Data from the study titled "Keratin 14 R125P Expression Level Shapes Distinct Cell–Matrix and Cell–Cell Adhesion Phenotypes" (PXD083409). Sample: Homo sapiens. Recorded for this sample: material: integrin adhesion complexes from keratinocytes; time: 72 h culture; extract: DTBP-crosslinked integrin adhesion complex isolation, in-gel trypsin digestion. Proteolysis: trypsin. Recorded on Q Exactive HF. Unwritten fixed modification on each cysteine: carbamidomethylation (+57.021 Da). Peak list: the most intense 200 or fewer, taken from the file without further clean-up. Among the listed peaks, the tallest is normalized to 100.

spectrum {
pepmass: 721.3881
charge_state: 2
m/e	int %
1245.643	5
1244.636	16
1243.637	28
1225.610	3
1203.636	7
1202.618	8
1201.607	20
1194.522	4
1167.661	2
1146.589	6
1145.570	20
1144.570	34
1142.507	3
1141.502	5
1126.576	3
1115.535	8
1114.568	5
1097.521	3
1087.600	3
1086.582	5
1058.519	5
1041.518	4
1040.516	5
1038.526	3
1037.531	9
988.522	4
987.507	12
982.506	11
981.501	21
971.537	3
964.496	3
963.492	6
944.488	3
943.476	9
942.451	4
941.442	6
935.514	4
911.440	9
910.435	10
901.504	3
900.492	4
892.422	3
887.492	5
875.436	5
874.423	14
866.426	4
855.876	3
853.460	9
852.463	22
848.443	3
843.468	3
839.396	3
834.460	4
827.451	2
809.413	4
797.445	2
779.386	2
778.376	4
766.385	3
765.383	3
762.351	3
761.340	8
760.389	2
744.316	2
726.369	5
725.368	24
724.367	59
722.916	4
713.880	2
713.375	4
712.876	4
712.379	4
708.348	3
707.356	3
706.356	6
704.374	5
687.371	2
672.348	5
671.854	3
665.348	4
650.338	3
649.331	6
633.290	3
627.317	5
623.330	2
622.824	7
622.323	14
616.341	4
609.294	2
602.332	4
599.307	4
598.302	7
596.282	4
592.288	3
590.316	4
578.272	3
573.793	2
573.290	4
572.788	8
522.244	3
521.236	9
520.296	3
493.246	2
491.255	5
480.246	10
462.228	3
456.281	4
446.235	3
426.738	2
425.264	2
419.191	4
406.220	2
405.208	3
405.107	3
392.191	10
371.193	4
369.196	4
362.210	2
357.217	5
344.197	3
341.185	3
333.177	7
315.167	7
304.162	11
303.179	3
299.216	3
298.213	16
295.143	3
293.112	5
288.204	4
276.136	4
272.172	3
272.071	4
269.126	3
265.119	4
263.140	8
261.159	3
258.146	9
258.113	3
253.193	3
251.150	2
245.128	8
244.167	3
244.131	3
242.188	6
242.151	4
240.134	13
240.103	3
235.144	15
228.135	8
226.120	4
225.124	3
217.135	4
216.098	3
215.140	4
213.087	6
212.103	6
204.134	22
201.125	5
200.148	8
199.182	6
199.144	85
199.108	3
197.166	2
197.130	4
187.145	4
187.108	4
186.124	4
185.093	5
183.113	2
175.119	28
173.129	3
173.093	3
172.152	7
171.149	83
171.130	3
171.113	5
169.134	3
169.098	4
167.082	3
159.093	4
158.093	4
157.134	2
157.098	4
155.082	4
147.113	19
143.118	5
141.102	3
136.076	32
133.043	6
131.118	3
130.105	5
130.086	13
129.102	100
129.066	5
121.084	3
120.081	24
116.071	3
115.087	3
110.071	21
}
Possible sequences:
  VVVYEKPFFEGK [confident]
Mods: none; Formula: C71H104N14O18; Calculated monoisotopic mass: 1440.7653 Da; Precursor error: -2.5 ppm; Explained intensity: 59%; Bonds covered: 11 of 11; Source protein: Beta/gamma crystallin domain-containing protein 1 (CRYBG1, Q9Y4K1); Neutral mass: 1440.762 Da
Peak assignments: 129.102: y1-H2O, 199.144: b2, 171.149: a2, 724.367: y6, 1144.570: y9, 136.076: imm. Y, 1243.637: y10, 725.368: y6 iso1, 120.081: imm. F, 204.134: y2, 852.463: y7, 981.501: y8, 1145.570: y9 iso1, 147.113: y1, 298.213: b3, 1244.636: y10 iso1, 235.144: int VY-CO, 622.323: y10²⁺, 240.134: int EK-H2O, 130.086: y1-NH3, 982.506: y8 iso1, 480.246: y4, 853.460: y7 iso1, 258.146: int EK, 521.236: int PFFE, 263.140: int VY, 572.788: y9²⁺, 245.128: int PF, 200.148: b2 iso1, 172.152: a2 iso1, 622.824: y10²⁺ iso1, 315.167: y3-H2O, 333.177: y3, 706.356: y6-H2O, 963.492: y8-H2O, 293.112: int YE, 130.105: y1-H2O iso1, 1245.643: y10 iso2, 726.369: y6 iso2, 627.317: y5, 491.255: y8²⁺, 573.290: y9²⁺ iso1, 834.460: y7-H2O, 712.876: p-NH3²⁺, 590.316: b5, 217.135: int PF-CO, 187.108: y2-NH3, 712.379: p-H2O²⁺, 713.375: p-NH3²⁺ iso1, 265.119: int YE-CO, 186.124: y2-H2O, 522.244: int PFFE iso1, 299.216: b3 iso1, 671.854: y11²⁺, 707.356: y6-H2O iso1, 121.084: imm. F iso1, 964.496: y8-H2O iso1, 520.296: int KPFF, 295.143: int FF, 573.793: y9²⁺ iso2, 426.738: y7²⁺, 713.880: p-NH3²⁺ iso2, 623.330: y10²⁺ iso2, 362.210: int VVY